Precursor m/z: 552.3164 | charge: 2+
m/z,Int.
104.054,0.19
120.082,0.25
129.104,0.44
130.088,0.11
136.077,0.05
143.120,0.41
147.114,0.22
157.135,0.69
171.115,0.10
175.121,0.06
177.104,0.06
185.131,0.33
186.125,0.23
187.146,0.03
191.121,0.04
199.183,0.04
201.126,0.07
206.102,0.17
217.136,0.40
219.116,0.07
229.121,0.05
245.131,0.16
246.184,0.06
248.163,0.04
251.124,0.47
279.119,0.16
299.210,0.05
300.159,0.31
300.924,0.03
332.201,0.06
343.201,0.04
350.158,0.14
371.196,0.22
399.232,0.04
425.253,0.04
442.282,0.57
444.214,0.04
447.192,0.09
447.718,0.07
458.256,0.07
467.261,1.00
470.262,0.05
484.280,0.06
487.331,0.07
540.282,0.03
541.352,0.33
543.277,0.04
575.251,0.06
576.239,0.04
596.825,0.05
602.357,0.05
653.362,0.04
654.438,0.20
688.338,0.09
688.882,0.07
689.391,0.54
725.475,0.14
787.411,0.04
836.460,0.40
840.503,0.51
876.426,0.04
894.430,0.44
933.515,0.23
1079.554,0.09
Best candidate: GLPFSDQLVK, 99%
Modified residues: none | Formula: C51H82N12O15 | Calculated mass: 1102.6023 Da | Precursor mass error: +14.5 ppm | Explained intensity: 38% | Bond coverage: 7 of 9 | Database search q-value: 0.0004 | From protein: Amino acid permease (KII88_09165, A0AB35G130) | Order not shown by the fragments: G1-L2, Q7-L8
Ion assignments: 467.261 (y8^2+), 689.391 (y6), 129.104 (y1-H2O), 143.120 (a2), 836.460 (y7), 120.082 (immonium F), 933.515 (y8), 147.114 (y1), 130.088 (y1-NH3), 171.115 (b2), 688.338 (int PFSDQL), 447.192 (int PFSD), 458.256 (y8-H2O^2+), 487.331 (y4), 575.251 (int PFSDQ), 246.184 (y2), 602.357 (y5), 444.214 (int SDQL)

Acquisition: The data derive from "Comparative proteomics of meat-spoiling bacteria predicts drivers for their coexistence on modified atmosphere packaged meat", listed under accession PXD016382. Sample details: material: bacterial cells; medium: meat simulation medium; time: exponential growth phase. Enzyme: trypsin. Note that the data were acquired on Q Exactive HF-X with HCD fragmentation.